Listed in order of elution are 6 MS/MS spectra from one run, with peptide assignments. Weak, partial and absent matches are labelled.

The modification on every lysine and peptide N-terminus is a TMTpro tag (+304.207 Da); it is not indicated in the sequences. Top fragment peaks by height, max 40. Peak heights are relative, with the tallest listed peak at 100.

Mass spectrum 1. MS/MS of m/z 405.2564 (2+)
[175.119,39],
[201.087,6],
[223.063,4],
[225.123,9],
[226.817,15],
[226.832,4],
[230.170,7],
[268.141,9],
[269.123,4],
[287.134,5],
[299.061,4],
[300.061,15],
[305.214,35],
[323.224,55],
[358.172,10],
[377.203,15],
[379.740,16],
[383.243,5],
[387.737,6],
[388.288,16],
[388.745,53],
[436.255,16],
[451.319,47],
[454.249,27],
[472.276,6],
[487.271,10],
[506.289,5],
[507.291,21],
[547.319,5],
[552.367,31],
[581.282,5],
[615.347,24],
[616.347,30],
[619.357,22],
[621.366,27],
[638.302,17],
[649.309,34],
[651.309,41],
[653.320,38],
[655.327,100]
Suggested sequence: unidentified

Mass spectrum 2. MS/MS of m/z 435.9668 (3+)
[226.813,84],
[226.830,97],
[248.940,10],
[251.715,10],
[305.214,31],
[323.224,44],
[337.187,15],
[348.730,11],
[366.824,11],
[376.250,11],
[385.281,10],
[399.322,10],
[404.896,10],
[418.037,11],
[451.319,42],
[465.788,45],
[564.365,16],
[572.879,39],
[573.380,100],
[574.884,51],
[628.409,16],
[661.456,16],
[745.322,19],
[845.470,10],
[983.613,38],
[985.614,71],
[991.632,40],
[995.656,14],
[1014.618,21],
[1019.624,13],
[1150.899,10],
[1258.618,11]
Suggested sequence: no peptide assigned

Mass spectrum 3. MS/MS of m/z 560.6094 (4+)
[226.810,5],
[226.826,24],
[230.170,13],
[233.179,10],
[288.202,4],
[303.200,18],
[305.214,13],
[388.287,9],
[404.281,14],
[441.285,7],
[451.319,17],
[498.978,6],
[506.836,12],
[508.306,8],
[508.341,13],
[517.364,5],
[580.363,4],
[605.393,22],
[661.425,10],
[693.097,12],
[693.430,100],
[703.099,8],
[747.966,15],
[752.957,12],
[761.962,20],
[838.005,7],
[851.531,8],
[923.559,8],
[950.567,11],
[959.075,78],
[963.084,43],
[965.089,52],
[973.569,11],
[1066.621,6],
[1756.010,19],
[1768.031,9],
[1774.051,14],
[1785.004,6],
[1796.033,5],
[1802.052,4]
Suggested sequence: VLKYDKEK - high
Identified fragments: 451.319: y1, 580.363: y2, 506.836: y3++, 404.281: b1, 517.364: b2, 305.214: cleaved tag

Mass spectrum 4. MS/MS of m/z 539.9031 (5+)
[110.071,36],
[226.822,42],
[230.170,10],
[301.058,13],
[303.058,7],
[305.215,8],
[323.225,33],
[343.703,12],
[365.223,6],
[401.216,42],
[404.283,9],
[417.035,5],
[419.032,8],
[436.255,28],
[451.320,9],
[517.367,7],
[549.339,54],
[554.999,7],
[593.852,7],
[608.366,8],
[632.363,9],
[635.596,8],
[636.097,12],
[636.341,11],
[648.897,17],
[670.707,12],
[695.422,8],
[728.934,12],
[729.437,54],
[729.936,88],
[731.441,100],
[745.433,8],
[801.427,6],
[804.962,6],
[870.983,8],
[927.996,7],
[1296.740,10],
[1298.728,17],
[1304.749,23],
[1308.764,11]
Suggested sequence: unassigned

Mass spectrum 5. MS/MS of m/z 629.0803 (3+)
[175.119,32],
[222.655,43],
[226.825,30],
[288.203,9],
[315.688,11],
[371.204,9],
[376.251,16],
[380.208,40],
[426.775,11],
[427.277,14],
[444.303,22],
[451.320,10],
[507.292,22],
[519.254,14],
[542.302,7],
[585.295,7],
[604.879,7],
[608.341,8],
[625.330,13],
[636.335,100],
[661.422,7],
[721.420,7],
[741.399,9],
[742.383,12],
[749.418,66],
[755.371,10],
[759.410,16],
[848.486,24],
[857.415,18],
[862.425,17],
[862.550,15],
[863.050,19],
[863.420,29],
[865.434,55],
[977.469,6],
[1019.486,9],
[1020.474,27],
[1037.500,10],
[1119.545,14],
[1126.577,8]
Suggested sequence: KDVVTGLIK - low
Identified fragments: 451.320: y1, 426.775: b2++, 604.879: b6++, 661.422: b7++
Probably co-isolated: AMEIVYDEADLRR, 3+, precursor 629.00. Ions: 175.119: y1, 444.303: y3, 507.292: b2, 636.335: b3, 749.418: b4, 759.410: y6, 848.486: b5, 1037.500: y8, 1126.577: b7

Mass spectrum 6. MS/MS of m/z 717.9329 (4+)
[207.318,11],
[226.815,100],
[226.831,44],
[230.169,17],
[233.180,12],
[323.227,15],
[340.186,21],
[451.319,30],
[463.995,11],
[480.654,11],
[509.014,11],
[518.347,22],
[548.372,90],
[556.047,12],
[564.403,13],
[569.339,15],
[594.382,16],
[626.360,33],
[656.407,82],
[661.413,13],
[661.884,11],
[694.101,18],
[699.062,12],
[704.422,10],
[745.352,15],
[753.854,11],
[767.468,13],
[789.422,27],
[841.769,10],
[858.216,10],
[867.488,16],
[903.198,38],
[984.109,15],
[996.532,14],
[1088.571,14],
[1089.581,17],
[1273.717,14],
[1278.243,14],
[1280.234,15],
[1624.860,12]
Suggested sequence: KGGKVGLLDADIYGPSIPR - moderate
Identified fragments: 569.339: y5, 626.360: y6, 789.422: y7, 1088.571: y10, 480.654: b6+++, 518.347: b7+++, 556.047: b8+++, 594.382: b9+++, 984.109: b11++, 656.407: b11+++, 694.101: b12+++, 767.468: b14+++, 1089.581: y10 13C

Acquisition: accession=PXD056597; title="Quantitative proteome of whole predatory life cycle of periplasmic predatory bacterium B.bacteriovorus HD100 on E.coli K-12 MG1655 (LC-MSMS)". The material is from Bdellovibrio bacteriovorus HD100. Conditions of this sample: strain: HD100 and K-12 MG1655; material: cell pellet; genotype: wild type; medium: Ca/HEPES buffer. Proteins were subjected to digestion with trypsin. Acquisition instrument: Orbitrap Fusion Lumos.